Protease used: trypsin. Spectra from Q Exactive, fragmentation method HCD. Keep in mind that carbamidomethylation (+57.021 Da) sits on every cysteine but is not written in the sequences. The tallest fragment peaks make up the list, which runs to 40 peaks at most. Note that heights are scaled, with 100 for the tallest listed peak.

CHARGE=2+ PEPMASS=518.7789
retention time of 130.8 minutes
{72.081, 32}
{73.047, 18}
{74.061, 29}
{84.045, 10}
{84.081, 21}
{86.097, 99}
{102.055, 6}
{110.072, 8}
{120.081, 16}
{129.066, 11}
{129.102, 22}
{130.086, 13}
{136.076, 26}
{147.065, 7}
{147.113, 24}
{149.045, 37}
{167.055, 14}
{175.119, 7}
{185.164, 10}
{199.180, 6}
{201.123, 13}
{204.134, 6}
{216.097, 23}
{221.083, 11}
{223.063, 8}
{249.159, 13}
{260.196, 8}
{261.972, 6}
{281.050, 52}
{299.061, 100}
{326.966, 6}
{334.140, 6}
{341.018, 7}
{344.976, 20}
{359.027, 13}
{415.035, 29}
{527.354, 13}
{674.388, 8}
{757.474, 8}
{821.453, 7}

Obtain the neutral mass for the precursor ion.
Mass (neutral) 1035.543 Da, computed as (m/z − 1.00728) × 2.

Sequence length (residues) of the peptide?
9 amino acid residues.

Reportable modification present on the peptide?
Yes. Modification list: oxidation on M4.

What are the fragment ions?
* 147.113 = y1
* 260.196 = y2
* 527.354 = y5
* 674.388 = y6
* 821.453 = y7
* 216.097 = b2
* 129.102 = y1-18
* 130.086 = y1-17
* 74.061 = a1
* 84.081 = Imm-K-17
* 86.097 = Imm-L/I
* 120.081 = Imm-F

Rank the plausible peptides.
TNFM(ox)GPLIK, confident

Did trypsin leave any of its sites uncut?
No, none.

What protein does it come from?
MAM domain-containing protein (TRIADDRAFT_64188, B3S5U0, Trichoplax adhaerens), residues 1773 to 1781.

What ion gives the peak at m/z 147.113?
Ion y1 is the peak at m/z 147.113: the last residue (K), charge 1+.

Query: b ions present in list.
b2.